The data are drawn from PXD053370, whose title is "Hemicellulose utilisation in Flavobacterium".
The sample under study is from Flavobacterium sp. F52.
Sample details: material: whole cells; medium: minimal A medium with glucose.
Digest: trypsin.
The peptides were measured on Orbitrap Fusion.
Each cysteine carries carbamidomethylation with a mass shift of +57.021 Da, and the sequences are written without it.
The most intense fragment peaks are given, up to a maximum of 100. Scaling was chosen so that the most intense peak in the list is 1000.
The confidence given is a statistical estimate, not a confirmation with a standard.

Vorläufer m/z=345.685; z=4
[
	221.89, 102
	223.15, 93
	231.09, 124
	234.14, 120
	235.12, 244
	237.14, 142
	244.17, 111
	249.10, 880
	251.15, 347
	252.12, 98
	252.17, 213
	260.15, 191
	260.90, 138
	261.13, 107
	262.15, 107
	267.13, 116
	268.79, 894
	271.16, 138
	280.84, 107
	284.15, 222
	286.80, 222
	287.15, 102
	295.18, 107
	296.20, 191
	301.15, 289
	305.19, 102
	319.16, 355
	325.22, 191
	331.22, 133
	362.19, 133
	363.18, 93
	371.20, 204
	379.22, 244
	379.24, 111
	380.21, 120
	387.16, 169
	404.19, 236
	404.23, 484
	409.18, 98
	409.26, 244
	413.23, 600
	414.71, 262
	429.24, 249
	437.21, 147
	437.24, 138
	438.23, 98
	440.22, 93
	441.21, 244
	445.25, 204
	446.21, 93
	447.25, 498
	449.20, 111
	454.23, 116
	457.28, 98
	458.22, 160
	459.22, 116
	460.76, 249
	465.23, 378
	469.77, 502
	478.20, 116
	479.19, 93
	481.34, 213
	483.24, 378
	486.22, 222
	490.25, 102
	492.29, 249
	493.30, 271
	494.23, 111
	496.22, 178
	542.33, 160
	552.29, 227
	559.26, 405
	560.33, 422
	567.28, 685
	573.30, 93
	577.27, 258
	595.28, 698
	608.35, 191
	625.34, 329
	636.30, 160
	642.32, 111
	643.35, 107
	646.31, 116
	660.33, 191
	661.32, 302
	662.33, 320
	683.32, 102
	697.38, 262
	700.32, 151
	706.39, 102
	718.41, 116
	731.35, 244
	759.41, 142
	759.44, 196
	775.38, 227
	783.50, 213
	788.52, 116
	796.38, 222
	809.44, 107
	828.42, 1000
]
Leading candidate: TIVTHPASTTHSK - 90%
PTMs: none | Molecular formula: C59H98N18O20 | Calculated monoisotopic mass: 1378.7205 Da | Intensity explained: 13% | From protein: O-succinylhomoserine sulfhydrylase (metZ, A0AAC9D0M1)
Peak identities:
m/z 234.14: y2
m/z 287.15: y5++
m/z 296.20: b3-H2O
m/z 371.20: y3
m/z 414.71: y8++
m/z 454.23: y4-H2O
m/z 483.24: y9++
m/z 573.30: y5
m/z 642.32: y6-H2O
m/z 660.33: y6
m/z 731.35: y7
m/z 828.42: y8